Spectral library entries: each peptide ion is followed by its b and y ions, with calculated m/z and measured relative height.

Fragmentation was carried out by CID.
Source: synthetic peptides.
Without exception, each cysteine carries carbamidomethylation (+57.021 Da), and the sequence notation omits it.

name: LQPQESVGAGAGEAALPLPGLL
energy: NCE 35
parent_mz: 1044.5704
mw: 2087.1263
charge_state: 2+
Product m/z  Int.  Annotation
399.260  450  y4
467.261  20  b4
512.344  20  y5
596.304  60  b5
609.397  790  y6
683.336  110  b6
722.481  500  y7
782.404  210  b7
793.518  140  y8
839.426  80  b8
864.555  200  y9
910.463  300  b9
967.484  130  b10
993.598  100  y10
1050.619  20  y11
1095.543  30  b12
1121.656  60  y12
1178.678  330  y13
1224.585  130  b13
1249.715  100  y14
1295.623  150  b14
1306.737  200  y15
1366.660  390  b15
1405.805  50  y16
1479.744  1000  b16
1492.837  40  y17
1576.797  10  b17
1621.880  10  y18
1689.881  730  b18
1843.955  20  b20
1846.991  70  y20

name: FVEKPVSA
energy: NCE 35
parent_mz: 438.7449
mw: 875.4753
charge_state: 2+
Product m/z  Int.  Annotation
177.087  70  y2
247.144  460  b2
350.705  20  b6 2+
365.211  40  y7 2+
373.208  50  y4
376.187  60  b3
394.221  190  b7 2+
501.303  90  y5
504.282  10  b4
630.346  1000  y6
700.403  130  b6
729.414  20  y7
787.435  80  b7

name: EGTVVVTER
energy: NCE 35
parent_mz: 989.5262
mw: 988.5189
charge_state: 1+
Product m/z  Int.  Annotation
387.187  50  b4
405.209  40  y3
486.256  90  b5
504.278  50  y4
585.324  30  b6
603.346  70  y5
702.414  50  y6
803.462  50  y7
815.415  10  b8
860.484  1000  y8

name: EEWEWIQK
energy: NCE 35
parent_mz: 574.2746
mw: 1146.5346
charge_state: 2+
Product m/z  Int.  Annotation
259.092  125  b2
275.171  554  y2
388.255  821  y3
445.172  1000  b3
509.753  36  y7 2+
703.377  714  y5
760.294  54  b5
873.378  107  b6
889.457  589  y6
1001.436  125  b7

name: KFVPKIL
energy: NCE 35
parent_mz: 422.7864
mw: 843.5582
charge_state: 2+
Product m/z  Int.  Annotation
132.102  43  y1
245.186  348  y2
276.171  130  b2
357.239  696  b6 2+
373.281  130  y3
375.239  370  b3
470.334  717  y4
472.292  130  b4
569.402  391  y5
600.387  565  b5
713.471  174  b6
716.471  1000  y6

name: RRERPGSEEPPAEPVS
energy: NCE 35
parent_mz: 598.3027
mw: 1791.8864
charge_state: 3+
Product m/z  Int.  Annotation
302.171  127  y3
313.210  18  b2
484.755  55  b8 2+
549.276  164  b9 2+
681.847  182  b12 2+
696.356  73  y7
746.369  1000  b13 2+
844.429  109  b15 2+